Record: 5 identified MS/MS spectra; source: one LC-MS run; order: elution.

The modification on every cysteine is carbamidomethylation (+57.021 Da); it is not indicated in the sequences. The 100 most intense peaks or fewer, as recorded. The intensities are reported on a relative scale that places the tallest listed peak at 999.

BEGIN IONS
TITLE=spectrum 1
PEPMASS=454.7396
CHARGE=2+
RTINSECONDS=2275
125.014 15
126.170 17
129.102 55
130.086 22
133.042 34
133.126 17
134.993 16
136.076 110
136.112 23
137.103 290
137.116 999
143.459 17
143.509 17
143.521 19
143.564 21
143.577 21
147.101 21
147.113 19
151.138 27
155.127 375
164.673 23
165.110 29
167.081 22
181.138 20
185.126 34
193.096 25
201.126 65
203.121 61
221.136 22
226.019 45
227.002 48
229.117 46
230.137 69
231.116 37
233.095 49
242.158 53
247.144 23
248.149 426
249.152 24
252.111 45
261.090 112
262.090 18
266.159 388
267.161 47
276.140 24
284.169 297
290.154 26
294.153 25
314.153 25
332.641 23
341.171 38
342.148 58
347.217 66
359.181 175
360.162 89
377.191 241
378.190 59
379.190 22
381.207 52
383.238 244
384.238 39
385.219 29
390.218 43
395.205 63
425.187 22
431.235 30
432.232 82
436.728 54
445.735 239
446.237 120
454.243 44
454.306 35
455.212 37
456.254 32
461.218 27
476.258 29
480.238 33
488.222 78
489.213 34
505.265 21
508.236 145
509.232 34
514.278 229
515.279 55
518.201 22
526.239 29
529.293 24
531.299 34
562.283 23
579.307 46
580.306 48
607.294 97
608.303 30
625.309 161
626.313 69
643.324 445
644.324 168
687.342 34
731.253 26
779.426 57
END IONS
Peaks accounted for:
y1 +K[Label:13C(6)15N(2)] 155.127
y2 +E 284.169
y3 +V 383.238
y4 +M 514.278
y5 +E 643.324
y6 +K[Label:13C(6)15N(2)] 779.426
y6++ 390.218
b2 +EK[Label:13C(6)15N(2)] 266.159
b3 +E 395.205
b4 +M 526.239
b5 +V 625.309
y1-H2O 137.116
b2-H2O 248.149
b3-H2O 377.191
b4-H2O 508.236
b5-H2O 607.294
prec-H2O++ 445.735
internal MV-CO 203.121
internal VE 229.117
internal MV 231.116
internal EM-CO 233.095
internal EM 261.090
b2-H2O isotope 249.152
b2 isotope 267.161
b3-H2O isotope 378.190
b3-H2O 2nd isotope 379.190
y3 isotope 384.238
prec-H2O++ isotope 446.237
y4 isotope 515.279
b5 isotope 626.313
y5 isotope 644.324
Assignment: EK[Label:13C(6)15N(2)]EMVEK[Label:13C(6)15N(2)] - almost certain
Protein match: Arginine/serine-rich coiled-coil protein 2 (RSRC2, Q7L4I2)
Location: 254-260
Taxon: Homo sapiens

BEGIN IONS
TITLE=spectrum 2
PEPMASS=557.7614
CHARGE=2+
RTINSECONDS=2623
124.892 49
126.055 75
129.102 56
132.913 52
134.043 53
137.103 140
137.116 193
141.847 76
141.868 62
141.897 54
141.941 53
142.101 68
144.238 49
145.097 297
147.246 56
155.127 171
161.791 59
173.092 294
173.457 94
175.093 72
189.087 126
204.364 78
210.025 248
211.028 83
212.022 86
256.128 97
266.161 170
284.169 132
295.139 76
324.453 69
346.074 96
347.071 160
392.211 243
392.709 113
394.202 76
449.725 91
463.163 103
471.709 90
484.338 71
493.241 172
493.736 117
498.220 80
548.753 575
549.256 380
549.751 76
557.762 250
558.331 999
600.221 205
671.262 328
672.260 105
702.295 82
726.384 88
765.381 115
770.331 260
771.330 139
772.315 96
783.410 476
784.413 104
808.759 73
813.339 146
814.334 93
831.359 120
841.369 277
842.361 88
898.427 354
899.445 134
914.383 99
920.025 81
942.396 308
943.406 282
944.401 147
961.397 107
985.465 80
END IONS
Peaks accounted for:
y1 +K[Label:13C(6)15N(2)] 155.127
y2 +E 284.169
y5 +FR[Label:13C(6)15N(4)]E 726.384
y6 +G 783.410
y6++ 392.211
y7 +D 898.427
y7++ 449.725
y8 +S 985.465
y8++ 493.241
b6 702.295
b7 +E 831.359
y1-H2O 137.116
y2-H2O 266.161
b7-H2O 813.339
b8-H2O 942.396
a2 189.087
prec-H2O++ 548.753
prec++ 557.762
y6++ isotope 392.709
prec-H2O++ isotope 549.256
y6 isotope 784.413
b8-H2O isotope 943.406
b8-H2O 2nd isotope 944.401
Assignment: ESDGFR[Label:13C(6)15N(4)]EEK[Label:13C(6)15N(2)] - almost certain
Protein match: Bcl-2-associated transcription factor 1 (BCLAF1, Q9NYF8)
Location: 449-457
Taxon: Homo sapiens

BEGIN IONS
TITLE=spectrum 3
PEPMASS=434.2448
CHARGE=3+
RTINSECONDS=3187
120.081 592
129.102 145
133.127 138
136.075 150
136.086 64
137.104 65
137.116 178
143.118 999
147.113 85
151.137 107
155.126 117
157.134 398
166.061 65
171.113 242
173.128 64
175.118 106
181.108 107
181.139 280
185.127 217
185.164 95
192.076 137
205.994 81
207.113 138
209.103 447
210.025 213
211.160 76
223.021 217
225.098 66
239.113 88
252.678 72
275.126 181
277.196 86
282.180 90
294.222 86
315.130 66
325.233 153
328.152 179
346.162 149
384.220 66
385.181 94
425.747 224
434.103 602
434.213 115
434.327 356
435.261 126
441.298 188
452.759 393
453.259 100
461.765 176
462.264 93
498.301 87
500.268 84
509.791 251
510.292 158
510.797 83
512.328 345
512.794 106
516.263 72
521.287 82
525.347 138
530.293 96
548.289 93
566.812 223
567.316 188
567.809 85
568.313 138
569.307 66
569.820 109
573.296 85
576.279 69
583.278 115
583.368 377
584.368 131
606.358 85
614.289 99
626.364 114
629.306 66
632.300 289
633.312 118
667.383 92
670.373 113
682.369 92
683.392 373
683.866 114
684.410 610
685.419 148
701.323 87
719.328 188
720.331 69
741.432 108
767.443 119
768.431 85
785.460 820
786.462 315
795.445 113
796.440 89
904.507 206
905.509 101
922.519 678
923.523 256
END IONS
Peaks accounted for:
y1 +R[Label:13C(6)] 181.139
y2 +I 294.222
y3 +F 441.298
y4 +A 512.328
y5 +A 583.368
y6 +T 684.410
y7 +T 785.460
y8 +H 922.519
y8++ 461.765
y9++ +H 530.293
b2 +AV 171.113
b5 +AHH 516.263
y2-NH3 277.196
y6-NH3 667.383
y7-H2O 767.443
y7-NH3 768.431
y8-H2O 904.507
y8-H2O++ 452.759
y9-H2O++ 521.287
a2 143.118
internal AH-CO 181.108
internal AH 209.103
internal HT 239.113
internal HH 275.126
internal AHH 346.162
immonium F 120.081
y8-H2O++ isotope 453.259
y8++ isotope 462.264
y5 isotope 584.368
y6 isotope 685.419
y7 isotope 786.462
y8-H2O isotope 905.509
y8 isotope 923.523
Assignment: AVAHHTTAAFIR[Label:13C(6)] - almost certain
Protein match: 26S proteasome regulatory subunit 6B (PSMC4, P43686)
Location: 218-229
Taxon: Homo sapiens

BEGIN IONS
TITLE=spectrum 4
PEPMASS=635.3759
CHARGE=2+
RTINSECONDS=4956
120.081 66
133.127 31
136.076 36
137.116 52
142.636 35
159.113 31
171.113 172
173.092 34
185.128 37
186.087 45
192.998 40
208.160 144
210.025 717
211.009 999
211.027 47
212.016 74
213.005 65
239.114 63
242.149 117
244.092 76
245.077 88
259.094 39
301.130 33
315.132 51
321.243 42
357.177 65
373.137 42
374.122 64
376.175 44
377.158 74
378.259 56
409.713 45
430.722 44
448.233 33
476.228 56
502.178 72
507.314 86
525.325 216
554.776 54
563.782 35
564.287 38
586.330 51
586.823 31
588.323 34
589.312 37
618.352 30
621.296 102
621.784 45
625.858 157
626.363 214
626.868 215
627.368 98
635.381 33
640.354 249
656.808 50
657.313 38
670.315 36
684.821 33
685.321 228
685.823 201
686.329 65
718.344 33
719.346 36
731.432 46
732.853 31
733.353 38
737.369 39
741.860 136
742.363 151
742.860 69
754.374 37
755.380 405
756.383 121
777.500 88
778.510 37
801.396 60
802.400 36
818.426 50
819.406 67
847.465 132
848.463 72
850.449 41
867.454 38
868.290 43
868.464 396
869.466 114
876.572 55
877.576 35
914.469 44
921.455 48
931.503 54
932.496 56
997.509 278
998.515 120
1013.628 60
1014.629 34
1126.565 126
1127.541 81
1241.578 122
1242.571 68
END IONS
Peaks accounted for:
y2 +GK[Label:2H(4)] 208.160
y3 +I 321.243
y7 777.500
y8 +V 876.572
y9 +H 1013.628
y9++ 507.314
y1-H2O 133.127
b2-H2O 239.114
b3-H2O 376.175
b3-NH3 377.158
b4-NH3 476.228
b5-H2O 588.323
b5-NH3 589.312
b6-NH3 718.344
b7-NH3 819.406
b7-H2O++ 409.713
b8-H2O 931.503
prec-H2O++ 626.363
prec-NH3++ 626.868
prec++ 635.381
prec-NH3++ isotope 627.368
y7 isotope 778.510
y8 isotope 877.576
y9 isotope 1014.629
Assignment: QQHVIETLIGK[Label:2H(4)] - highly likely
Protein match: T-complex protein 1 subunit epsilon (CCT5, P48643)
Location: 503-513
Taxon: Homo sapiens

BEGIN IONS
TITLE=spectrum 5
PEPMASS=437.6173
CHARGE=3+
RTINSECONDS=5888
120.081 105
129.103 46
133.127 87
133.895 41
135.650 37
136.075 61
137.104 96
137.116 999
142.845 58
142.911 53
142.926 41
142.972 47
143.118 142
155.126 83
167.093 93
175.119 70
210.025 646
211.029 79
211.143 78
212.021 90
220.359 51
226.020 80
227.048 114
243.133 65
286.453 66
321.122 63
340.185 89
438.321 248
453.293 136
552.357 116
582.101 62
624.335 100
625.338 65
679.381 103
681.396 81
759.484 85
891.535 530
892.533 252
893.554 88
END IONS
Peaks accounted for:
y1 +K[Label:13C(6)15N(2)] 155.126
y4 +NAI 453.293
y5 +V 552.357
y6 +E 681.396
y8 +PL 891.535
b7 759.484
y1-H2O 137.116
a2 143.118
internal PLE 340.185
internal PLEVNA 624.335
internal PLEVNA isotope 625.338
y8 isotope 892.533
Assignment: LGLK[Label:13C(6)15N(2)]PLEVNAIK[Label:13C(6)15N(2)] - highly likely
Protein match: U4/U6.U5 tri-snRNP-associated protein 1 (SART1, O43290)
Location: 130-141
Taxon: Homo sapiens

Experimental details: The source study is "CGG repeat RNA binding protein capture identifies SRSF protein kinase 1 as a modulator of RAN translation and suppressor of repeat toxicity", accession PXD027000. This one is from Homo sapiens. Experimental condition: strain: HEK293T; material: cells; extract: FLAG pull-down of PP7-tagged RNA. The protease used was trypsin. The instrument was Orbitrap Fusion, and the fragmentation method was HCD.